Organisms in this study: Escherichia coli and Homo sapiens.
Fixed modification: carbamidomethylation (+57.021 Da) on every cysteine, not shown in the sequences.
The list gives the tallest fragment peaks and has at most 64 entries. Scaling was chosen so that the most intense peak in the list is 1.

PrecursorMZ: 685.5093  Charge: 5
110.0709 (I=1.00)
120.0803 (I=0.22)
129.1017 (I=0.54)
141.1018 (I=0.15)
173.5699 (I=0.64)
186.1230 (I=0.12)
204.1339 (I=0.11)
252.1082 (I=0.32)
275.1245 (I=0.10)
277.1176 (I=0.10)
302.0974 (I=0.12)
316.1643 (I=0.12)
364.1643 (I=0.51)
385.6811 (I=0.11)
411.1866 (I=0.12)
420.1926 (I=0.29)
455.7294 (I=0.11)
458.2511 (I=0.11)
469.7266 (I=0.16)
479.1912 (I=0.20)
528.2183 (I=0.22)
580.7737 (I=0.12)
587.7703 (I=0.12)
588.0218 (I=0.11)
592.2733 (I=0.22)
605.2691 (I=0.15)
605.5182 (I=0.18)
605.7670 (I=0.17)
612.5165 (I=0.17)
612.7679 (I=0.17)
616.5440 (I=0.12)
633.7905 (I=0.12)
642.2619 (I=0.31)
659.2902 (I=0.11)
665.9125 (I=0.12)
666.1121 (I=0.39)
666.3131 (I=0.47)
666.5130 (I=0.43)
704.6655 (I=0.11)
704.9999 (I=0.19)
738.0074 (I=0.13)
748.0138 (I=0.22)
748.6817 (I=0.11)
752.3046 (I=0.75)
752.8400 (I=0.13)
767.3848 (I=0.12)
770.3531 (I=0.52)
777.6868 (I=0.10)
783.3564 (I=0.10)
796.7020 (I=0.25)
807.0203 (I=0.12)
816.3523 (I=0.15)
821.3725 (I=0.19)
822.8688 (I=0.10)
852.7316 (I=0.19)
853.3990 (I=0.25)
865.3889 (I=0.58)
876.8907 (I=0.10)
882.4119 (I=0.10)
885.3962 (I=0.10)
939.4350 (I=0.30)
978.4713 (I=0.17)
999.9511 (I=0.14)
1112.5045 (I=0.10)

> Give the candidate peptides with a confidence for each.
HNFEGGKS[Phospho]VFELTQQHHHDHLICLDCGK
Confidence: firm, 99%

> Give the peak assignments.
y_2 204.1339; y_3 364.1643; y_4 479.1912; y_5 592.2733; y_6 752.3046; y_7 865.3889; y_8 978.4713; y_12²⁺ 752.8400; y_13²⁺ 821.3725; y_14²⁺ 885.3962; y_16²⁺ 999.9511; y_17³⁺ 704.6655; y_19³⁺ 796.7020; b_2 252.1082; b_4 528.2183; b_6 642.2619; b_7 770.3531; b_7²⁺ 385.6811; y_1-H2O 129.1017; y_2-H2O 186.1230; y_14-NH3²⁺ 876.8907; y_18-NH3²⁺ 1112.5045; b_8-H3PO4²⁺ 420.1926; b_9-H3PO4²⁺ 469.7266; prec-H3PO4⁵⁺ 665.9125; int(HH) 275.1245; int(FE) 277.1176; imm H 110.0709; imm F 120.0803; prec-H3PO4⁵⁺ 13C 666.1121; prec-H3PO4⁵⁺ 13C2 666.3131; prec-H3PO4⁵⁺ 13C3 666.5130; y_17³⁺ 13C 704.9999

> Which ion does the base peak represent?
The peak at m/z 110.0709 is the ion imm H, which here means the immonium ion of histidine.